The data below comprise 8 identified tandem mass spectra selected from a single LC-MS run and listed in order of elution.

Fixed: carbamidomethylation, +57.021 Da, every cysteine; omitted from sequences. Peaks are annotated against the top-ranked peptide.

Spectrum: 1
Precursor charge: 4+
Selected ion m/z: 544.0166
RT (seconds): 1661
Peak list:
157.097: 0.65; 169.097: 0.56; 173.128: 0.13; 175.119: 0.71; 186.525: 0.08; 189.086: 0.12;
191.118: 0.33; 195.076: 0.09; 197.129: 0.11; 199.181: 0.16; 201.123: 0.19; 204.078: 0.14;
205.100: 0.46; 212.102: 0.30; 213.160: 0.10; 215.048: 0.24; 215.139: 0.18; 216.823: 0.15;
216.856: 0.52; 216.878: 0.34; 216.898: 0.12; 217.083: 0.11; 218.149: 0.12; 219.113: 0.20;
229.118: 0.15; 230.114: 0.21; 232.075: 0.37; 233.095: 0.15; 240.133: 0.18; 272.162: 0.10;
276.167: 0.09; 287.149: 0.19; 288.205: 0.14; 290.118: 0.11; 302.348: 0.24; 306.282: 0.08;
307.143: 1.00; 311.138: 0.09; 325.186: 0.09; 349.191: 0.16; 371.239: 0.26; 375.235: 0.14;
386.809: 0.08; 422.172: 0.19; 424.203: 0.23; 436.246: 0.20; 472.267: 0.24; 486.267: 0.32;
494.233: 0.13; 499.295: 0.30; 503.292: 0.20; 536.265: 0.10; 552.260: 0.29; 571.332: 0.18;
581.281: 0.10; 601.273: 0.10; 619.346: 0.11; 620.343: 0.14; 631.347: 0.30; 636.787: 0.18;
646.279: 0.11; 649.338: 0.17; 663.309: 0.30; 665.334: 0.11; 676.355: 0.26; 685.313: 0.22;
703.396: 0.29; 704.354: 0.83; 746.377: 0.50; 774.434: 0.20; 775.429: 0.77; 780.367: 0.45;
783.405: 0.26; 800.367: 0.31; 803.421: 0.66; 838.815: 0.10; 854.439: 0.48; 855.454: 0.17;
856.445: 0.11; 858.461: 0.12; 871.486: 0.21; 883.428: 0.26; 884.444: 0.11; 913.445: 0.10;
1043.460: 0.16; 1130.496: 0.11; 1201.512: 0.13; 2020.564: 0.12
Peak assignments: {"y_1": 175.119, "a_2": 205.100, "internal-AAS-H2O": 212.102, "internal-AAS": 230.114, "b_2": 233.095, "internal-PAA": 240.133, "y_2": 288.205, "y_3": 375.235, "internal-FRPA": 472.267, "b_9++": 486.267, "y_4": 503.292, "b_4": 536.265, "y_10++": 601.273, "y_5": 631.347, "y_11++": 636.787, "a_6": 676.355, "y_12++": 685.313, "b_6": 704.354, "y_6": 746.377, "a_7": 775.429, "b_7": 803.421, "y_7": 883.428, "y_8": 1043.460, "y_9": 1130.496}
Suggested sequence: TMFRPAVPAASCHDQQSLR picked at isotope +1
Match confidence: 0.99
Runners-up: none found
PTMs: only the fixed ones
Theoretical neutral mass: 2171.0364 Da
Bonds covered: 15 of 18
Order taken from the database: T1-M2, F3-R4, P5-A6

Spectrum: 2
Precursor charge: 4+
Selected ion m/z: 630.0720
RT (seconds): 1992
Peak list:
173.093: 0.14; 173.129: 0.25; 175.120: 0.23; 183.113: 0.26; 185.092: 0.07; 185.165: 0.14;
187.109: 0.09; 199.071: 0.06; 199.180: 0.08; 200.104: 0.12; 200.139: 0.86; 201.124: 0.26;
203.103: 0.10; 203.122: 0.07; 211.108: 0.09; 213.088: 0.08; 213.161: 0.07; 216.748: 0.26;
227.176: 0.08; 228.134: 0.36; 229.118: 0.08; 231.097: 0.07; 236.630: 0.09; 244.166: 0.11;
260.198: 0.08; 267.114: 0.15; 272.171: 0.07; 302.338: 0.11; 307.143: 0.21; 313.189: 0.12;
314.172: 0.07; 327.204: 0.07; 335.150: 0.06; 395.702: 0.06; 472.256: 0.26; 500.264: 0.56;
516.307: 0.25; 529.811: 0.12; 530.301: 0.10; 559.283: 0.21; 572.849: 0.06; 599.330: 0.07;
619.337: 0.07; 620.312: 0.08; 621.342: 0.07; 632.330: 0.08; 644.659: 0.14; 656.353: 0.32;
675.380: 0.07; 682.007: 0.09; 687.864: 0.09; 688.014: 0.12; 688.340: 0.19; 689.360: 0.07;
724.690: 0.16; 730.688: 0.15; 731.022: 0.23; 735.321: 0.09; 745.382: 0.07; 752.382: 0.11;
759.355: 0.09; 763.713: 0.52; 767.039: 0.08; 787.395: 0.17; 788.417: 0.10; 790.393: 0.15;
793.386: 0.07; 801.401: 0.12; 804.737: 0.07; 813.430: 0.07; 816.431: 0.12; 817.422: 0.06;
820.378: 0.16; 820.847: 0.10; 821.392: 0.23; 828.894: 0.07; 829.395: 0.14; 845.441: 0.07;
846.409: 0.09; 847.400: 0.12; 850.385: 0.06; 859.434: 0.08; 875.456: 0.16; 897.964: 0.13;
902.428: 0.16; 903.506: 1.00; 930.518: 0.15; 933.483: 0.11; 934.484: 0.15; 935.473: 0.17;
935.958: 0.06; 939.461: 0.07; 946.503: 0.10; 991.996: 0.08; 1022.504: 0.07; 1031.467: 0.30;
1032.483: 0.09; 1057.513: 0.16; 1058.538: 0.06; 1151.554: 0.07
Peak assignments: {"a_2": 200.139, "b_2-NH3": 211.108, "b_2": 228.134, "y_2": 307.143, "b_3": 327.204, "y_11++": 619.337, "y_16+++": 644.659, "y_12++": 687.864, "y_18+++": 730.688, "y_18+++ 13C": 731.022, "y_13++": 752.382, "y_19+++": 763.713, "y_20+++": 801.401, "y_14++": 816.431, "b_14-NH3++": 829.395, "y_15++": 897.964, "y_8": 939.461, "y_17-NH3++": 1022.504}
Suggested sequence: NLVEEHYKEHAARPFFAGLCK picked at isotope +1
Match confidence: 0.99
Runners-up: none found
PTMs: only the fixed ones
Theoretical neutral mass: 2515.2430 Da
Bonds covered: 11 of 20
From protein: nucleoside-diphosphate kinase (QR46_3712, A0A132NRF6)
Protein positions: 45-65
Organism: Giardia duodenalis
Order taken from the database: A11-R13, P14-L19, C20-K21

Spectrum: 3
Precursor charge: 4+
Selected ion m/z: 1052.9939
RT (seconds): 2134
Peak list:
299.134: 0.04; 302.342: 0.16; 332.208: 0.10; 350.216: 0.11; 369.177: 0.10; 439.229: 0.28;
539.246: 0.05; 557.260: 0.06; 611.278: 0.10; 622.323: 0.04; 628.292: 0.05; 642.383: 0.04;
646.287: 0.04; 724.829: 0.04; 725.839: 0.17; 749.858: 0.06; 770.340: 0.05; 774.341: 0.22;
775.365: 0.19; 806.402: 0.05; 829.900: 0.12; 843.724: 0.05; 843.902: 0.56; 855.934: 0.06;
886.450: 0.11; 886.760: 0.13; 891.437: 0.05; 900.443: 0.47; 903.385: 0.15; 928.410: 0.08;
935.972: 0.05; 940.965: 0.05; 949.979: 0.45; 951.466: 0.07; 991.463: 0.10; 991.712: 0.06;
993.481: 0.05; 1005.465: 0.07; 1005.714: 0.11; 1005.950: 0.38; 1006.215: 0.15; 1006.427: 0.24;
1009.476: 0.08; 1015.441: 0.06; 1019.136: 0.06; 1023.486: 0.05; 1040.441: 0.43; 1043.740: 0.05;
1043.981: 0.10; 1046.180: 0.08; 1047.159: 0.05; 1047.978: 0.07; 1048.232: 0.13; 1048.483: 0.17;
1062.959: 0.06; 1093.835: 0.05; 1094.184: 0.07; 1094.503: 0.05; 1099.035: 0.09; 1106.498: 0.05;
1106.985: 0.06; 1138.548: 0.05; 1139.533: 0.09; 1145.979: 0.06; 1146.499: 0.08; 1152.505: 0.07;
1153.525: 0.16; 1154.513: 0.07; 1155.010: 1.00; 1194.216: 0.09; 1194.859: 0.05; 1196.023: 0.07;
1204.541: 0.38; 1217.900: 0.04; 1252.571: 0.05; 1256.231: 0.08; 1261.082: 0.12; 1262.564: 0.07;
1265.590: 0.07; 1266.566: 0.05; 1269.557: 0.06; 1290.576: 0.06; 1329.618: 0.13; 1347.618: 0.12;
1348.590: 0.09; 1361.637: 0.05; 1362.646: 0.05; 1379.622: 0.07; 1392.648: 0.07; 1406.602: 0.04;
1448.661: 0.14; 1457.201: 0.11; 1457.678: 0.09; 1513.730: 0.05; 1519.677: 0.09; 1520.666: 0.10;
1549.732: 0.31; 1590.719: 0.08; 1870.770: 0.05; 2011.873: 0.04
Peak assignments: {"internal-PSN": 299.134, "internal-VHI": 350.216, "internal-GPVD": 369.177, "y_3": 439.229, "b_6-H2O": 539.246, "b_6": 557.260, "y_5": 611.278, "b_7": 628.292, "y_12++": 724.829, "b_14++": 725.839, "y_20+++": 770.340, "y_6": 774.341, "b_15++": 775.365, "b_16++": 843.902, "y_23+++": 886.760, "b_17-H2O++": 891.437, "b_17++": 900.443, "y_7": 903.385, "b_9": 928.410, "b_18-H2O++": 940.965, "b_18++": 949.979, "y_36++++": 1005.465, "y_36++++ 13C": 1005.714, "y_17++": 1005.950, "b_10": 1015.441, "y_27+++": 1019.136, "y_8": 1040.441, "parent-H2O++++": 1047.978, "parent-NH3++++": 1048.232, "parent-NH3++++ 13C": 1048.483, "y_18++": 1062.959, "y_29+++": 1093.835, "b_21++": 1099.035, "y_19++": 1106.498, "b_22-H2O++": 1138.548, "y_30+++": 1139.533, "y_20-H2O++": 1145.979, "y_20-NH3++": 1146.499, "b_11": 1152.505, "y_9": 1153.525, "y_20++": 1155.010, "y_21-NH3++": 1196.023, "y_21++": 1204.541, "y_22-NH3++": 1252.571, "y_22++": 1261.082, "b_12": 1265.590, "y_10": 1290.576, "y_23++": 1329.618, "y_11": 1347.618, "b_13-H2O": 1361.637, "b_13-H2O 13C": 1362.646, "b_13": 1379.622, "y_12": 1448.661, "y_13": 1519.677, "b_15": 1549.732, "y_14": 1590.719}
Suggested sequence: STGPVDAYHSHINAVHIVPSNPCYAATGHIHEYGDYTR picked at isotope +2
Match confidence: 0.99
Runners-up: none found
PTMs: only the fixed ones
Theoretical neutral mass: 4205.9402 Da
Bonds covered: 28 of 37
Order taken from the database: S1-T2, G3-D6, P22-Y24, G34-D35, Y36-R38

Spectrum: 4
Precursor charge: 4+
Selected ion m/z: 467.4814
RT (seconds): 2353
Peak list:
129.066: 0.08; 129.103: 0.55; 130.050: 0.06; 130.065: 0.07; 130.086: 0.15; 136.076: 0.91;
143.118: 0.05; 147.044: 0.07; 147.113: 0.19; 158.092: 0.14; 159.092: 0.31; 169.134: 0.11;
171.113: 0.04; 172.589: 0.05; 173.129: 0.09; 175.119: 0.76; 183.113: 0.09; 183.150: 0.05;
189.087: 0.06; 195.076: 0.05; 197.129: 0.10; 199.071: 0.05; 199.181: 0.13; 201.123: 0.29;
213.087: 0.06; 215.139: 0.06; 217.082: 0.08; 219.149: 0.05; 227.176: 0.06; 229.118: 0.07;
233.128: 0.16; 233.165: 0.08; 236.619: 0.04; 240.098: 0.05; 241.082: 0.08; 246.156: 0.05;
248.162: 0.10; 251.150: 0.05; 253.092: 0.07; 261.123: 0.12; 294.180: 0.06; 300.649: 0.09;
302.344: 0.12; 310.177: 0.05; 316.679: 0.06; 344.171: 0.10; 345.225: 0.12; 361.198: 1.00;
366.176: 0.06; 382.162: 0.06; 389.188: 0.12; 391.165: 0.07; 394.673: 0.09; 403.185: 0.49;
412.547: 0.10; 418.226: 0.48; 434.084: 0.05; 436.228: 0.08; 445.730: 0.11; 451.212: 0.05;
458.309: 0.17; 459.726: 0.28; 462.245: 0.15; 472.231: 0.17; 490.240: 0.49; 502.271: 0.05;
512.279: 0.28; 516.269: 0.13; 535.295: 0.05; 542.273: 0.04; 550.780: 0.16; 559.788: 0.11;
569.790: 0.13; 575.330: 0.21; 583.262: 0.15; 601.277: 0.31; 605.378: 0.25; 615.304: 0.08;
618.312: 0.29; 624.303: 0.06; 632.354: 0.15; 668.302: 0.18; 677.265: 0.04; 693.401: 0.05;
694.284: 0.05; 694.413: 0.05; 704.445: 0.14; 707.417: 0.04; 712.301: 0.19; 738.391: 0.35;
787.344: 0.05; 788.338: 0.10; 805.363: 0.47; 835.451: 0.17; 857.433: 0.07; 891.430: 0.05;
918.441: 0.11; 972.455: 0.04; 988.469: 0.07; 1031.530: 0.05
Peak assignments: {"immonium Y": 136.076, "y_1-NH3": 158.092, "immonium W": 159.092, "y_2-NH3++": 172.589, "internal-LS-CO": 173.129, "y_1": 175.119, "internal-LS-H2O": 183.113, "internal-SE-CO": 189.087, "internal-SE-H2O": 199.071, "internal-LL-CO": 199.181, "internal-LS": 201.123, "internal-SE": 217.082, "internal-LL": 227.176, "y_3-H2O++": 236.619, "internal-HL": 251.150, "internal-DH": 253.092, "y_4-H2O++": 300.649, "y_2-NH3": 344.171, "y_2": 361.198, "internal-DHL": 366.176, "b_6-NH3++": 394.673, "b_6++": 403.185, "b_7-NH3++": 451.212, "b_7++": 459.726, "y_3-H2O": 472.231, "y_3": 490.240, "b_8++": 516.269, "b_9-H2O++": 550.780, "b_9++": 559.788, "y_4-NH3": 601.277, "b_10-H2O++": 615.304, "b_10++": 624.303, "b_5": 668.302, "b_6-H2O": 787.344, "b_6-NH3": 788.338, "b_6": 805.363, "b_7": 918.441, "b_8": 1031.530}
Suggested sequence: KYNFDHLLSEQEWR picked at isotope +2
Match confidence: 0.99
Runners-up: none found
PTMs: none
Theoretical neutral mass: 1863.8904 Da
Bonds covered: 9 of 13
From protein: Cyclin-dependent kinases regulatory subunit (QR46_1143, A0A132NXP8)
Protein positions: 34-47
Organism: Giardia duodenalis
Order taken from the database: K1-D5

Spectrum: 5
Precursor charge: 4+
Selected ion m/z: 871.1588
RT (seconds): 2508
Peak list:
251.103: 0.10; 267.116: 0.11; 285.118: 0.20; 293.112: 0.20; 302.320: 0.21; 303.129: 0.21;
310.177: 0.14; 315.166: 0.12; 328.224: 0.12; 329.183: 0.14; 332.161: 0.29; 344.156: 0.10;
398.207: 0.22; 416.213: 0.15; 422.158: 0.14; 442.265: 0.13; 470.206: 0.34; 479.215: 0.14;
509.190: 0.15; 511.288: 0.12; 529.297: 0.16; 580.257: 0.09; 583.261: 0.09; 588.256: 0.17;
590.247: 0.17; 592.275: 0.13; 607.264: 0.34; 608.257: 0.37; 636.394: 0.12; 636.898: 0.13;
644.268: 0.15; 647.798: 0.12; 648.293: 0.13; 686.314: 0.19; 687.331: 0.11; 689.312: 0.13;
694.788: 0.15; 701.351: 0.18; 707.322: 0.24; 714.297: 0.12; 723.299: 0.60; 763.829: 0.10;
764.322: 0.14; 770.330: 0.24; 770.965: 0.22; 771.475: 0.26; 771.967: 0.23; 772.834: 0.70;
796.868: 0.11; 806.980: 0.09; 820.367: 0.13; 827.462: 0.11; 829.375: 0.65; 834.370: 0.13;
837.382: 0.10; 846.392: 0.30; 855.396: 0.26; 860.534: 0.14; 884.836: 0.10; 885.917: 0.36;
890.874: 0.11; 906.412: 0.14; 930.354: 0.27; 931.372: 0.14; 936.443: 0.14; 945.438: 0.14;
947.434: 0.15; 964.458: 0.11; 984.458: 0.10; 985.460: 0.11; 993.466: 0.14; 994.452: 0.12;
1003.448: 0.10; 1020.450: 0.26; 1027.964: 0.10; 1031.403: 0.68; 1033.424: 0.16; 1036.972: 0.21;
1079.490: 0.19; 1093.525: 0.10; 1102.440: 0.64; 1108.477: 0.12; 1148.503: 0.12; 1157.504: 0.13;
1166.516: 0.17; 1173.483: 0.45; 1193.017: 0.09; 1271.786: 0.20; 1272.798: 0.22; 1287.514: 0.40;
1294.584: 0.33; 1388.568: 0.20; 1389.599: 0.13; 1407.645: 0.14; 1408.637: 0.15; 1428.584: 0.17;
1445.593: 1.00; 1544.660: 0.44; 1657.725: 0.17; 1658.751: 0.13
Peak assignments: {"internal-SY": 251.103, "internal-SNT-H2O": 285.118, "internal-YE": 293.112, "internal-SNT": 303.129, "y_2": 310.177, "internal-LSN": 315.166, "internal-TLL": 328.224, "internal-SQL": 329.183, "b_3-H2O": 332.161, "internal-GTNA": 344.156, "internal-SQLS": 416.213, "internal-YEE": 422.158, "internal-NTLL": 442.265, "y_3": 470.206, "b_4": 479.215, "internal-SYEE": 509.190, "a_5": 580.257, "b_5-H2O": 590.247, "y_4": 607.264, "b_5": 608.257, "y_10++": 644.268, "b_11++": 647.798, "b_6-H2O": 689.312, "y_11++": 694.788, "b_6": 707.322, "y_12-H2O++": 714.297, "y_12++": 723.299, "y_13-H2O++": 763.829, "y_13-NH3++": 764.322, "y_5": 770.330, "y_13++": 772.834, "y_14-H2O++": 820.367, "y_14++": 829.375, "b_15-H2O++": 846.392, "b_15++": 855.396, "y_15++": 885.917, "y_6": 930.354, "y_16++": 936.443, "b_8-NH3": 947.434, "b_8": 964.458, "y_17-H2O++": 984.458, "y_17++": 993.466, "y_18-H2O++": 1027.964, "y_7": 1031.403, "y_18++": 1036.972, "b_9": 1079.490, "y_19++": 1093.525, "y_8": 1102.440, "b_10-H2O": 1148.503, "b_10": 1166.516, "y_9": 1173.483, "y_10": 1287.514, "b_11": 1294.584, "y_11": 1388.568, "b_12": 1407.645, "b_12 13C": 1408.637, "y_12-NH3": 1428.584, "y_12": 1445.593, "y_13": 1544.660, "y_14": 1657.725, "b_29-NH3++": 1658.751}
Suggested sequence: VSYEEVKEDSQLSNTLLVGTNAATCYHCYK picked at isotope +2
Match confidence: 0.99
Runners-up: none found
PTMs: only the fixed ones
Theoretical neutral mass: 3478.6021 Da
Bonds covered: 24 of 29
Order taken from the database: V1-E4, K7-E8, Y29-K30

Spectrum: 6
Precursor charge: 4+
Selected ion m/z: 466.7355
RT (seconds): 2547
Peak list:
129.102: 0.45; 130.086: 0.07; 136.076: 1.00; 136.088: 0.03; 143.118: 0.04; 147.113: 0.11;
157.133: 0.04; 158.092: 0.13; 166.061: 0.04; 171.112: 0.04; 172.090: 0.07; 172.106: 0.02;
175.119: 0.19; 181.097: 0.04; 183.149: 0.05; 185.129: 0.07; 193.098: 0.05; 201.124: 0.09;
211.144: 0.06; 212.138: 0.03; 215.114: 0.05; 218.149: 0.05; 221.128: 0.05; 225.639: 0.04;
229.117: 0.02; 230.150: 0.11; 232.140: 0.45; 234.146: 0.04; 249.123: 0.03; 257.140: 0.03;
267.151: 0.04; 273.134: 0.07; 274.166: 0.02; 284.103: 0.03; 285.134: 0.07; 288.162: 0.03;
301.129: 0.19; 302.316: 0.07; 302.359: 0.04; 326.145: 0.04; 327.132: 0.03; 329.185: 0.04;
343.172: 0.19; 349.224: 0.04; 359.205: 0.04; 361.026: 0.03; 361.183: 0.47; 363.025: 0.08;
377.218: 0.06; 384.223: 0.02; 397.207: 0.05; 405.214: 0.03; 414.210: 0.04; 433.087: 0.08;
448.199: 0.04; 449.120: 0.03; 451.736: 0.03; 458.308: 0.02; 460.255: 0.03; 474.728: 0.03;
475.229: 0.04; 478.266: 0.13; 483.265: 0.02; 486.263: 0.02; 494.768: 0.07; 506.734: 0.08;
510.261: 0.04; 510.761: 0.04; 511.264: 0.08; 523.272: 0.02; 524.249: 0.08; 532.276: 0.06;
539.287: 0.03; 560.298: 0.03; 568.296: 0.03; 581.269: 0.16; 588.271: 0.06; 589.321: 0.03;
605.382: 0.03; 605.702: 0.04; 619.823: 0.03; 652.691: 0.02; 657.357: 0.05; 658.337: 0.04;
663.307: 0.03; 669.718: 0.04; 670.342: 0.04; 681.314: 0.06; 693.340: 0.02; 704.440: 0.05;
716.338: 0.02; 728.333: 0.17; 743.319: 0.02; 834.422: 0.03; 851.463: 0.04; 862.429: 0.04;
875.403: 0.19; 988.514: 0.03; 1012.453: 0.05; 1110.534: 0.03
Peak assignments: {"immonium Y": 136.076, "y_1-NH3": 158.092, "y_3-H2O++": 172.090, "y_1": 175.119, "y_3++": 181.097, "internal-PL-CO": 183.149, "internal-PL": 211.144, "b_2-H2O": 212.138, "y_2-NH3": 215.114, "internal-FT-CO": 221.128, "b_2": 230.150, "y_2": 232.140, "internal-FT": 249.123, "internal-HF-CO": 257.140, "internal-YH-CO": 273.134, "internal-HF": 285.134, "b_5++": 288.162, "internal-YH": 301.129, "y_3-H2O": 343.172, "a_3": 349.224, "b_3-H2O": 359.205, "y_3": 361.183, "b_3": 377.218, "internal-LYH": 414.210, "internal-YHF": 448.199, "b_4-H2O": 460.255, "b_4": 478.266, "b_8++": 494.768, "y_8++": 506.734, "internal-PLYH": 511.264, "y_4": 524.249, "b_9++": 568.296, "y_5": 581.269, "y_9++": 588.271, "internal-PLYHF": 658.337, "b_11++": 670.342, "y_11++": 693.340, "y_6": 728.333, "b_7": 851.463, "y_7": 875.403, "b_8": 988.514, "y_8": 1012.453}
Suggested sequence: TKFTPLYHFFGYEGR picked at isotope +1
Match confidence: 0.99
Runners-up: none found
PTMs: none
Theoretical neutral mass: 1861.9152 Da
Bonds covered: 13 of 14
Order taken from the database: T1-K2

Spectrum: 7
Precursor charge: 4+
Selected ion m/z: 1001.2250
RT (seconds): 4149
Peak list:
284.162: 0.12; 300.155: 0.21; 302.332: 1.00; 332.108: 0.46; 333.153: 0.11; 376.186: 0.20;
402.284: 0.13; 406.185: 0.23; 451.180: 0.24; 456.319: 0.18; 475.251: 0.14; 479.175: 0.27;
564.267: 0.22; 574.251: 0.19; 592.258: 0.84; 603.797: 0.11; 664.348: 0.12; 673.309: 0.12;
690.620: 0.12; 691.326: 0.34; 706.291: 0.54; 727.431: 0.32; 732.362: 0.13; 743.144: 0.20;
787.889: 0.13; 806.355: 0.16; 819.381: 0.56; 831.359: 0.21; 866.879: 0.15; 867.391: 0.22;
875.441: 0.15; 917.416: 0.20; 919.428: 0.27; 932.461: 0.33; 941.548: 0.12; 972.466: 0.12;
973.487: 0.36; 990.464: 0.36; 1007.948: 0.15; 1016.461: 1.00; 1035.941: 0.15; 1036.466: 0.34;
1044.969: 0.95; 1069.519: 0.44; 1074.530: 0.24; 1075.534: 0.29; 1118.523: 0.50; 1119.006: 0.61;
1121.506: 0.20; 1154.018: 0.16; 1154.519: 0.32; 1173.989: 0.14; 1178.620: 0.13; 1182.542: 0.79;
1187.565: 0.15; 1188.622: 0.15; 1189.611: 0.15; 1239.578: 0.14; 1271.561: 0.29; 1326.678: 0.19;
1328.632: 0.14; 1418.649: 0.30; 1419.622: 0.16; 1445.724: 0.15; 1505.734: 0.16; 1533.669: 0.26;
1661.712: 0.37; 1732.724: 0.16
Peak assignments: {"internal-DLA": 300.155, "b_3": 332.108, "internal-GAFG": 333.153, "internal-DFL": 376.186, "y_3": 406.185, "a_4": 451.180, "internal-DFLV": 475.251, "b_4": 479.175, "a_5": 564.267, "b_5-H2O": 574.251, "b_5": 592.258, "b_6-H2O": 673.309, "b_6": 691.326, "y_6": 706.291, "b_7": 806.355, "y_7": 819.381, "y_15++": 831.359, "y_16++": 866.879, "y_17++": 917.416, "b_8": 919.428, "y_8": 932.461, "b_9-H2O": 972.466, "b_9": 990.464, "y_19-NH3++": 1007.948, "y_19++": 1016.461, "y_20-NH3++": 1036.466, "y_20++": 1044.969, "y_9": 1069.519, "y_21++": 1118.523, "b_10": 1121.506, "y_22++": 1154.018, "y_22++ 13C": 1154.519, "y_23++": 1182.542, "y_11": 1271.561, "y_12": 1418.649, "y_29++": 1505.734, "y_13": 1533.669, "y_15": 1661.712}
Suggested sequence: TDDFLVDLAMTSLTIGAFGPTTAGADFSDHIINGECAR picked at isotope +2
Match confidence: 0.99
Runners-up: none found
PTMs: only the fixed ones
Theoretical neutral mass: 3998.8666 Da
Bonds covered: 24 of 37
Order taken from the database: T1-D3, T11-I15, P20-T21, G24-A25, S28-D29, N33-E35, C36-R38

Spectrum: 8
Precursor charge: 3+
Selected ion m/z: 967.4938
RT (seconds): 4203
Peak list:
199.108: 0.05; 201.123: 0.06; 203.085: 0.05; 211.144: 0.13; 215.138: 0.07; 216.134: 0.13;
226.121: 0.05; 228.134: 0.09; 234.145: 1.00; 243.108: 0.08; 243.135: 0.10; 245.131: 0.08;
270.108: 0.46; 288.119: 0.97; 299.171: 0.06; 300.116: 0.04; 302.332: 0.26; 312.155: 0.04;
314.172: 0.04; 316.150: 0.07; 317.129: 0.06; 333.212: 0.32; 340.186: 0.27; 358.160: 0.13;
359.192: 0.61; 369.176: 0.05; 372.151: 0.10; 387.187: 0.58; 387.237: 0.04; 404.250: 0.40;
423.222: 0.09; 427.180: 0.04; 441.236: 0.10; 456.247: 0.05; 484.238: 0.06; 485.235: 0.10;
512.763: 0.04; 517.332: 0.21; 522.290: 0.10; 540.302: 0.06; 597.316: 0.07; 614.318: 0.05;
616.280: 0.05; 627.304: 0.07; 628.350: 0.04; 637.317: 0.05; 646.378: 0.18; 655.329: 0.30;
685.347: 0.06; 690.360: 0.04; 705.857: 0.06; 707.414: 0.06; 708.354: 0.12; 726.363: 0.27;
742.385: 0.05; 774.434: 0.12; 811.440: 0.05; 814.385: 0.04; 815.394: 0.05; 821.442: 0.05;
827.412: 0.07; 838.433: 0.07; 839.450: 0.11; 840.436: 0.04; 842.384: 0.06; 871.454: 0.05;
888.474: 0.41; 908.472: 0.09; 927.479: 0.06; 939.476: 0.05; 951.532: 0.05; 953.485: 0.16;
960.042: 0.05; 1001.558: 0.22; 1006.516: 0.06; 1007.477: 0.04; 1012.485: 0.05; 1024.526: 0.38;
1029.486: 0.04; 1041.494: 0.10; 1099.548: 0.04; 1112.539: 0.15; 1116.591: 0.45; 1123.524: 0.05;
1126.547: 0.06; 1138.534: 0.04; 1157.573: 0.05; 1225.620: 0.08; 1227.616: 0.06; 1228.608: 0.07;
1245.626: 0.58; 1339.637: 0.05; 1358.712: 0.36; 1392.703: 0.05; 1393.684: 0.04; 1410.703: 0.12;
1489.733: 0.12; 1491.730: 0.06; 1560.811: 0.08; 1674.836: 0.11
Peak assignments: {"internal-TV": 201.123, "internal-AM": 203.085, "internal-PI": 211.144, "internal-IE-CO": 215.138, "y_2-H2O": 216.134, "internal-LN": 228.134, "y_2": 234.145, "internal-NQ": 243.108, "internal-IE": 243.135, "internal-ML": 245.131, "b_3-H2O": 270.108, "b_3": 288.119, "internal-ALN": 299.171, "internal-DVP": 312.155, "internal-ELA": 314.172, "internal-TDV": 316.150, "internal-NAM": 317.129, "y_3": 333.212, "internal-PIE": 340.186, "internal-LED": 358.160, "a_4": 359.192, "b_4-H2O": 369.176, "internal-NQE": 372.151, "b_4": 387.187, "y_4": 404.250, "internal-PIET": 441.236, "b_5": 484.238, "internal-INQE": 485.235, "y_5": 517.332, "internal-PIETV": 540.302, "b_6": 597.316, "y_11-H2O++": 614.318, "y_6": 646.378, "internal-PIETVD": 655.329, "b_7-H2O": 708.354, "b_7": 726.363, "y_7": 774.434, "b_8": 827.412, "y_8-NH3": 871.454, "y_8": 888.474, "b_9-H2O": 908.472, "y_9": 1001.558, "b_10": 1041.494, "y_10-NH3": 1099.548, "b_11": 1112.539, "y_10": 1116.591, "b_12": 1225.620, "y_11-H2O": 1227.616, "y_11-NH3": 1228.608, "y_11": 1245.626, "y_12": 1358.712, "b_14-H2O": 1392.703, "b_14-NH3": 1393.684, "b_14": 1410.703, "y_13": 1489.733, "y_14": 1560.811, "y_15": 1674.836}
Suggested sequence: ATDVPIETVDALNAMLEDINQELAVSK picked at isotope +1
Match confidence: 0.99
Runners-up: none found
PTMs: none
Theoretical neutral mass: 2898.4532 Da
Bonds covered: 22 of 26
From protein: Axoneme-associated protein GASP-180 (QR46_2107, A0A132NUY5)
Protein positions: 893-919
Organism: Giardia duodenalis
Order taken from the database: A1-D3, V9-D10, S26-K27

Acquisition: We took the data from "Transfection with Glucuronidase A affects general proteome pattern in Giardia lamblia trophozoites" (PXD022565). The sample derives from Giardia duodenalis assemblage B. Proteolysis: trypsin. For these measurements the instrument was Q Exactive HF and fragmentation was done by HCD.